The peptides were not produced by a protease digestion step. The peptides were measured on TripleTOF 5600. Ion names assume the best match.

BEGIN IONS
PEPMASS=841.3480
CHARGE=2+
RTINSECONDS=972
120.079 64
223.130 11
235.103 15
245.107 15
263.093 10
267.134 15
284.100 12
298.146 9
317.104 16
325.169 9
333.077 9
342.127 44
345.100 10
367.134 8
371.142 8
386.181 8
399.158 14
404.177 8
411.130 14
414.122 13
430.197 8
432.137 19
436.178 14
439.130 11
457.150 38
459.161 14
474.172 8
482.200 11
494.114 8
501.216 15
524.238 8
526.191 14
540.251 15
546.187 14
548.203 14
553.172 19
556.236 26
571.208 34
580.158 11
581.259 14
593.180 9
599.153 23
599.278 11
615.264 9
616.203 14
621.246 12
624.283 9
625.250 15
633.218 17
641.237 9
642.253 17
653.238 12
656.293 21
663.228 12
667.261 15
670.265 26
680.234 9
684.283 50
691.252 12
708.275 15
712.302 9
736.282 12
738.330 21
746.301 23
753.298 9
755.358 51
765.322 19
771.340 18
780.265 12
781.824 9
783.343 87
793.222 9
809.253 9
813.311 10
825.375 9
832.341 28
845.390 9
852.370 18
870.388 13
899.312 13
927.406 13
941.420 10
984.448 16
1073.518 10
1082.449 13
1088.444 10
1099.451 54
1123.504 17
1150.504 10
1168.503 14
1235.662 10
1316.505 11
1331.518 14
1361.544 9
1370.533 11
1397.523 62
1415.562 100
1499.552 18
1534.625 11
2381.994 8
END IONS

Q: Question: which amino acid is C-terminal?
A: Threonine, written T.

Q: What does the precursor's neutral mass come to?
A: (m/z − 1.00728) × 2 = 1680.681 Da.

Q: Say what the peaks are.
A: b13 (1415.562) | b7 (783.343) | immonium F (120.079) | b13-H2O (1397.523) | b10 (1099.451) | a7 (755.358) | internal PEDDNI (684.283) | internal PED (342.127) | internal PEDD (457.150) | internal PEDDN (571.208) | precursor-H2O 2+ (832.341) | b6 (670.265) | b5 (556.236) | internal DSND (432.137) | b7-H2O (765.322) | b8-H2O (852.370) | b9 (984.448) | internal SND (317.104) | y2 (267.134) | b11-H2O (1168.503) | b10-NH3 (1082.449) | b8 (870.388) | b6-NH3 (653.238) | internal DDN (345.100) | y6-H2O (680.234) | internal DNIS (430.197)

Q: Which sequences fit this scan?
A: VPEDDNISNDSNDFT
Confidence in the match: near certain, 99%
Close rivals: none close

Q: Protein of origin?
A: Sodium-coupled neutral amino acid symporter 1 (SLC38A1, Q9H2H9), residues 18 to 32.

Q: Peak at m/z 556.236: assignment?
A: Ion b5 is the peak at m/z 556.236: the first 5 residues (VPEDD), charge 1+.

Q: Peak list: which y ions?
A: y2.